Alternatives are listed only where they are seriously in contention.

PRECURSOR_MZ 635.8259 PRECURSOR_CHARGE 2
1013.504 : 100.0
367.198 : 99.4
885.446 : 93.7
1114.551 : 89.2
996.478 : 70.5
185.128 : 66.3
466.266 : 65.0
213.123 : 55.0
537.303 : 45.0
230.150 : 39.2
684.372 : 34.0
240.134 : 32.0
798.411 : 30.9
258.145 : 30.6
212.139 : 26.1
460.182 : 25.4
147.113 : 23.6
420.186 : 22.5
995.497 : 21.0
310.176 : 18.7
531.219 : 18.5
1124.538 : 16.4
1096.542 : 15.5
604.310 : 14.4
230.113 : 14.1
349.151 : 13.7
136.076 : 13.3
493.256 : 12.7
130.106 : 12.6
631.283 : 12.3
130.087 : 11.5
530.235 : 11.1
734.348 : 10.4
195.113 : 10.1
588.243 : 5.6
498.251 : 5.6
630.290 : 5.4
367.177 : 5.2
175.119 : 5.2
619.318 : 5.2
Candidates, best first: {"[+57.0215]-VTQSNFAVGYK": "moderate, 80%"}
Observed mass: 1269.637 Da
What each peak is: y9 1013.504, y3 367.198, y8 885.446, y10 1114.551, y9-NH3 996.478, y4 466.266, y5 537.303, a2 230.150, y6 684.372, b2-H2O 240.134, y7 798.411, b2 258.145, y1 147.113, internal SNFA 420.186, y9-H2O 995.497, y2 310.176, b10 1124.538, y10-H2O 1096.542, internal TQ 230.113, internal SNF 349.151, imm(Y) 136.076, y1-NH3 130.087, b6 734.348, y9-H2O++ 498.251

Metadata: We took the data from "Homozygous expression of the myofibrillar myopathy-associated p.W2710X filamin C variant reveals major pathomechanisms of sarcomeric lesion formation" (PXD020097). Taxonomy: Mus musculus. The protease here was trypsin. Instrument used: Q Exactive.